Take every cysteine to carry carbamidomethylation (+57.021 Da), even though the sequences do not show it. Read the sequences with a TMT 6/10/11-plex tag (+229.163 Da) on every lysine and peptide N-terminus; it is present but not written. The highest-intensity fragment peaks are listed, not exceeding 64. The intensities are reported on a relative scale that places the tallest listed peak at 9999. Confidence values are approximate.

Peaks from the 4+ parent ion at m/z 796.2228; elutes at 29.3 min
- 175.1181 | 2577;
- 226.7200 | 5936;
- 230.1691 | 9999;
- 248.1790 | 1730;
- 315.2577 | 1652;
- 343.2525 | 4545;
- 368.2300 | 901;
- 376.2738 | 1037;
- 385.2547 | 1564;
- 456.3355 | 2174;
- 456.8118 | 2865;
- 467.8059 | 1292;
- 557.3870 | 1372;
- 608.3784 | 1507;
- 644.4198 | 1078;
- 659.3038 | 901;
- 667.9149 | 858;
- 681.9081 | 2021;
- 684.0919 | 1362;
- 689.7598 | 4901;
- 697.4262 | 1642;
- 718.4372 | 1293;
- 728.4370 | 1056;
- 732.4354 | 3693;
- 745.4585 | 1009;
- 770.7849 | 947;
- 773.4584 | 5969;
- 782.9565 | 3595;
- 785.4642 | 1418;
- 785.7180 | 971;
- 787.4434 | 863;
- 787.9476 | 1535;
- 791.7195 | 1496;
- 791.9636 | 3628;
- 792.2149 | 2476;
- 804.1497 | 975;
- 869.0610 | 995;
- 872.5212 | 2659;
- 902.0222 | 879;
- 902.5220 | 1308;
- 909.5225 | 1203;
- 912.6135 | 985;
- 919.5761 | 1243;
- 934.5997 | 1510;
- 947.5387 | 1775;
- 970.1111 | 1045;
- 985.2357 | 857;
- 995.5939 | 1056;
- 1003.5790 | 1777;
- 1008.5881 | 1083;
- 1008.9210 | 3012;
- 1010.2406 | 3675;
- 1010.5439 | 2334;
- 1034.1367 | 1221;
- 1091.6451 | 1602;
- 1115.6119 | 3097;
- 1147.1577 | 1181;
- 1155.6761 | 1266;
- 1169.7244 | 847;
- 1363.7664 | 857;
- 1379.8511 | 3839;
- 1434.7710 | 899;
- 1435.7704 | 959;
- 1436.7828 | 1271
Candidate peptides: {"LITSEVQDQTTKPIAGEGLKPIR": "99%"}
Modifications: only the fixed ones
Molecular formula: C133[13C]12H248N33[15N]3O42
Calculated mass: 3180.8690 Da
Precursor error: -2.2 ppm
Share of listed intensity explained: 61%
Bonds covered: 17 of 22
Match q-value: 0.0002
Species: Arabidopsis thaliana
Observed mass: 3180.862 Da
Residues the ladder does not order: P13-I14, A15-E17, G18-L19, P21-I22
Ions assigned: 175.1181 y1, 230.1691 tag ion, 248.1790 y4³⁺, 315.2577 a1, 343.2525 b1, 368.2300 y3-NH3, 385.2547 y3, 456.3355 b2, 456.8118 y6²⁺, 557.3870 b3, 644.4198 b4, 681.9081 y11-NH3²⁺, 689.7598 y15³⁺, 745.4585 a5, 770.7849 y17³⁺, 773.4584 b5, 791.7195 parent-H2O⁴⁺, 791.9636 parent-NH3⁴⁺, 792.2149 parent-NH3⁴⁺ M+1, 869.0610 y12²⁺, 872.5212 b6, 902.0222 b12²⁺, 902.5220 b12²⁺ M+1, 909.5225 y21³⁺, 912.6135 y6, 919.5761 y13²⁺, 970.1111 y14²⁺, 1034.1367 y15²⁺, 1091.6451 y16²⁺, 1115.6119 b8, 1147.1577 y17-NH3²⁺, 1155.6761 y17²⁺, 1169.7244 y9, 1363.7664 y21²⁺, 1379.8511 y11

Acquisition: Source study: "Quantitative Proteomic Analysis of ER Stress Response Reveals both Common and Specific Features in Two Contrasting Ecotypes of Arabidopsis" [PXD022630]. This sample is of Arabidopsis thaliana origin. Protein cleavage by trypsin. Fragmentation by HCD; spectra measured on Q Exactive.